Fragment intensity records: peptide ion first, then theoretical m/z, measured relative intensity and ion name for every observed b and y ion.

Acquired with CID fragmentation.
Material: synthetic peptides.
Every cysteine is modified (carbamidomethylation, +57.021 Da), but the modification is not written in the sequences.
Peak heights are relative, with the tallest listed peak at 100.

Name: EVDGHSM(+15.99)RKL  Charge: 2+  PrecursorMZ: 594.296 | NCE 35
mass_to_charge 325.686 RelativeIntensity 3 label y5^2+
mass_to_charge 394.216 RelativeIntensity 6 label y6^2+
mass_to_charge 416.298 RelativeIntensity 6 label y3
mass_to_charge 422.727 RelativeIntensity 100 label y7^2+
mass_to_charge 464.701 RelativeIntensity 6 label b8^2+
mass_to_charge 480.240 RelativeIntensity 29 label y8^2+
mass_to_charge 528.748 RelativeIntensity 60 label b9^2+
mass_to_charge 529.774 RelativeIntensity 26 label y9^2+
mass_to_charge 538.226 RelativeIntensity 43 label b5
mass_to_charge 650.365 RelativeIntensity 14 label y5
mass_to_charge 787.424 RelativeIntensity 3 label y6
mass_to_charge 844.446 RelativeIntensity 11 label y7
mass_to_charge 928.394 RelativeIntensity 6 label b8
mass_to_charge 959.473 RelativeIntensity 6 label y8

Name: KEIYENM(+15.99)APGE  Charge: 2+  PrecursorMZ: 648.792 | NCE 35
mass_to_charge 258.145 RelativeIntensity 2 label b2
mass_to_charge 302.135 RelativeIntensity 53 label y3
mass_to_charge 371.229 RelativeIntensity 8 label b3
mass_to_charge 373.172 RelativeIntensity 7 label y4
mass_to_charge 462.710 RelativeIntensity 2 label b7^2+
mass_to_charge 520.207 RelativeIntensity 2 label y5
mass_to_charge 534.292 RelativeIntensity 8 label b4
mass_to_charge 546.755 RelativeIntensity 5 label b9^2+
mass_to_charge 575.266 RelativeIntensity 4 label b10^2+
mass_to_charge 634.250 RelativeIntensity 10 label y6
mass_to_charge 663.335 RelativeIntensity 11 label b5
mass_to_charge 763.293 RelativeIntensity 6 label y7
mass_to_charge 777.378 RelativeIntensity 2 label b6
mass_to_charge 924.413 RelativeIntensity 11 label b7
mass_to_charge 926.356 RelativeIntensity 14 label y8
mass_to_charge 995.450 RelativeIntensity 100 label b8
mass_to_charge 1039.440 RelativeIntensity 2 label y9
mass_to_charge 1149.525 RelativeIntensity 2 label b10

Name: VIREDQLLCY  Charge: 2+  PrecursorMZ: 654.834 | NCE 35
mass_to_charge 213.160 RelativeIntensity 3 label b2
mass_to_charge 342.112 RelativeIntensity 59 label y2
mass_to_charge 369.261 RelativeIntensity 6 label b3
mass_to_charge 455.196 RelativeIntensity 15 label y3
mass_to_charge 484.282 RelativeIntensity 6 label b8^2+
mass_to_charge 498.303 RelativeIntensity 3 label b4
mass_to_charge 564.298 RelativeIntensity 56 label b9^2+
mass_to_charge 568.280 RelativeIntensity 12 label y4
mass_to_charge 613.330 RelativeIntensity 6 label b5
mass_to_charge 741.389 RelativeIntensity 12 label b6
mass_to_charge 854.473 RelativeIntensity 32 label b7
mass_to_charge 940.408 RelativeIntensity 3 label y7
mass_to_charge 967.557 RelativeIntensity 100 label b8
mass_to_charge 1127.588 RelativeIntensity 12 label b9